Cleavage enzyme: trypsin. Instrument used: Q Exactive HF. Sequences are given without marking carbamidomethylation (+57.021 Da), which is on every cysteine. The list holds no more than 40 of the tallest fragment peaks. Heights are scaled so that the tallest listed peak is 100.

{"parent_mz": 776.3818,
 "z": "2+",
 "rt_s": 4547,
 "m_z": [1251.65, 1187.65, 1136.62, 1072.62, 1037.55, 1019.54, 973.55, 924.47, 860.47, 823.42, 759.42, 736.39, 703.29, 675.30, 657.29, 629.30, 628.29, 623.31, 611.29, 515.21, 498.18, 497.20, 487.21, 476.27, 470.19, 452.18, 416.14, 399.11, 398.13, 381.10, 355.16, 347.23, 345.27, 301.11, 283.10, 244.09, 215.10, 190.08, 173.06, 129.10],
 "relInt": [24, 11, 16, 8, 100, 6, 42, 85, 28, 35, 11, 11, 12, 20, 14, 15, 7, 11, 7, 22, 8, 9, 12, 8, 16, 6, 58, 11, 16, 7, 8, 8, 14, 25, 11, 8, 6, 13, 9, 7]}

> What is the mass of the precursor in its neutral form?
1550.749 Da, which is the difference m/z − 1.00728 multiplied by 2.

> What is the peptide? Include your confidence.
DGQDVLTSLM[Oxidation]ESLK 0.99

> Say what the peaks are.
1037.55 → y9
924.47 → y8
416.14 → b4
973.55 → y9-64
823.42 → y7
860.47 → y8-64
301.11 → b3
1251.65 → y11
515.21 → b5
1136.62 → y10
398.13 → b4-18
487.21 → a5
399.11 → b4-17
623.31 → y5
1187.65 → y11-64
759.42 → y7-64
736.39 → y6
283.10 → b3-18
497.20 → b5-18
173.06 → b2
244.09 → internal-QD
347.23 → y3
476.27 → y4
498.18 → b5-17
1072.62 → y10-64
129.10 → y1-18
628.29 → b6
1019.54 → y9-18
215.10 → internal-DV

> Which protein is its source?
Opaque-phase-specific protein OP4 (CAALFM_C405580CA, Q5A470), residues 196 to 209.

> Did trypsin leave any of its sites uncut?
No missed cleavages.

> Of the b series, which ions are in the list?
b2, b3, b4, b5 and b6.